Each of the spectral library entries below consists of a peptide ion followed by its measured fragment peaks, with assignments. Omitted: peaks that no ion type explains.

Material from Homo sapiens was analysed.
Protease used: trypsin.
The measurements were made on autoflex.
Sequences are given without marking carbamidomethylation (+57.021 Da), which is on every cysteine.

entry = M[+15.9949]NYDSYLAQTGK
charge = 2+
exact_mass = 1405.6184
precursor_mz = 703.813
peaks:
245.059,12.3 "b2-NH3"
262.088,25.9 "b2"
305.176,13.5 "y3"
425.146,28.3 "b3"
487.245,14.0 "y5-NH3"
504.275,81.6 "y5"
617.357,32.5 "y6"
671.818,13.7 "precursor-CH4SO 2+"
694.806,25.4 "precursor-H2O 2+"
695.298,63.0 "precursor-NH3 2+"
780.426,71.2 "y7"
867.456,57.8 "y8"
957.366,16.6 "b8-NH3"
965.472,14.8 "y9-NH3"
982.482,100.0 "y9"
1145.550,45.6 "y10"
$$$$
Confidence: 99%

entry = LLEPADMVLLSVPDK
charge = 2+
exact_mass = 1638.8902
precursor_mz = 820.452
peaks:
199.178,4.6 "a2"
227.174,14.1 "b2"
262.141,6.5 "y2"
284.122,10.4 "PAD internal"
341.183,6.2 "y3-H2O"
356.217,28.3 "b3"
359.189,46.0 "y3"
415.166,8.3 "PADM internal"
458.261,12.1 "y4"
514.228,13.0 "PADMV internal"
545.291,28.3 "y5"
621.318,5.1 "b6-H2O"
627.318,7.1 "PADMVL internal"
642.845,100.0 "y12 2+"
658.373,24.4 "y6"
698.361,6.4 "y13-H2O 2+"
707.367,27.9 "y13 2+"
771.462,48.7 "y7"
851.425,4.9 "b8-H2O"
869.433,13.2 "b8"
870.530,16.5 "y8"
1001.569,9.7 "y9"
1095.599,6.3 "b10"
1116.599,17.5 "y10"
1187.643,5.7 "y11"
1284.684,59.5 "y12"
1413.740,9.2 "y13"
$$$$
Confidence: 99%

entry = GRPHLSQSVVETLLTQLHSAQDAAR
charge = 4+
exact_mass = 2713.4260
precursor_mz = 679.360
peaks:
324.679,17.0 "b6 2+"
379.702,30.3 "b7-H2O 2+"
388.708,51.0 "b7 2+"
423.225,49.7 "b8-H2O 2+"
432.220,28.1 "y4"
448.239,81.1 "b4"
472.753,16.4 "b9-H2O 2+"
484.743,27.2 "y9 2+"
531.290,25.9 "b10 2+"
544.295,16.5 "b5-NH3"
599.302,30.3 "y11 2+"
630.336,17.0 "b6-H2O"
631.319,38.2 "y6"
637.331,16.1 "b12-H2O 2+"
637.834,21.1 "b12-NH3 2+"
648.351,19.0 "b6"
655.840,28.3 "y12 2+"
675.094,16.1 "precursor-NH3 4+"
762.906,43.7 "y14 2+"
763.406,45.6 "y14 2+ isotope"
776.409,41.6 "b7"
818.428,27.4 "y15-H2O 2+"
827.421,36.8 "y15 2+"
827.928,54.9 "y15 2+ isotope"
835.444,20.0 "a8"
845.444,25.7 "b8-H2O"
855.406,100.0 "y8"
863.442,47.3 "b8"
868.455,21.1 "y16-NH3 2+"
876.962,20.6 "y16 2+"
930.510,55.3 "b17 2+"
934.521,18.2 "a9"
962.515,19.1 "b9"
968.490,28.4 "y9"
1043.586,18.6 "b10-H2O"
1133.604,33.6 "b21-NH3 2+"
1197.599,17.4 "y11"
1310.694,17.9 "y12"
$$$$
Confidence: 99%

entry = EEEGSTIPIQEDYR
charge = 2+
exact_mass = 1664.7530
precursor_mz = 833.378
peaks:
338.180,4.8 "y2"
370.121,2.8 "b3-H2O"
445.155,2.5 "b4"
453.207,4.1 "y3"
468.246,7.4 "PIQE internal"
532.187,2.1 "b5"
582.243,5.0 "y4"
615.223,10.3 "b6-H2O"
710.299,26.0 "y5"
728.309,21.0 "b7-H2O"
746.320,5.7 "b7"
823.394,3.3 "y6"
824.370,4.2 "precursor-H2O 2+"
920.442,100.0 "y7"
938.450,2.9 "b9-H2O"
1033.527,6.0 "y8"
1134.566,6.8 "y9"
$$$$
Confidence: 99%